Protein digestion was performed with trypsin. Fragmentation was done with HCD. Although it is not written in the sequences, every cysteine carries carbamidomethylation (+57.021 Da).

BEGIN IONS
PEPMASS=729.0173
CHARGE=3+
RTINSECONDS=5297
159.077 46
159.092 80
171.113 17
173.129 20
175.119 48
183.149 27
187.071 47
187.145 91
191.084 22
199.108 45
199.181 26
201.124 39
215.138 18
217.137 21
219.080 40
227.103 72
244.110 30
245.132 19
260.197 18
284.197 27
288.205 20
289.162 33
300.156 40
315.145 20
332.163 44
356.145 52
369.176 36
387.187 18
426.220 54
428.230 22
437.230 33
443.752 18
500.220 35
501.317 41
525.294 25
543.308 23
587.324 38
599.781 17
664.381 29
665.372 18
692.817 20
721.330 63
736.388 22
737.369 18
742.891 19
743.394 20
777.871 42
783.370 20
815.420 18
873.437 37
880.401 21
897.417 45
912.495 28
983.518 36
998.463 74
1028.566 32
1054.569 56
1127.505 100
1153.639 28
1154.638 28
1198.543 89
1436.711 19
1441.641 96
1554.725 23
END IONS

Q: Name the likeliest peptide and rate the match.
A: DAISMIIGWAETNEEVHNR [firm, 99%]

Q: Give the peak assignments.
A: y1 = 175.119, y2 = 289.162, y3 = 426.220, y4 = 525.294, y6 = 783.370, y7 = 897.417, y8 = 998.463, y9 = 1127.505, y10 = 1198.543, y10(2+) = 599.781, y11(2+) = 692.817, y12 = 1441.641, y12(2+) = 721.330, y13 = 1554.725, y13(2+) = 777.871, b2 = 187.071, b3 = 300.156, b4 = 387.187, y7-17 = 880.401, b4-18 = 369.176, b5-18 = 500.220, a2 = 159.077, internal-IG = 171.113, internal-IS-28 = 173.129, internal-SM-28 = 191.084, internal-IS = 201.124, internal-MI-28 = 217.137, internal-SM = 219.080, internal-GW = 244.110, internal-MI = 245.132, internal-IIG = 284.197, internal-GWA = 315.145, internal-ISM = 332.163, internal-IGWA = 428.230, immonium W = 159.092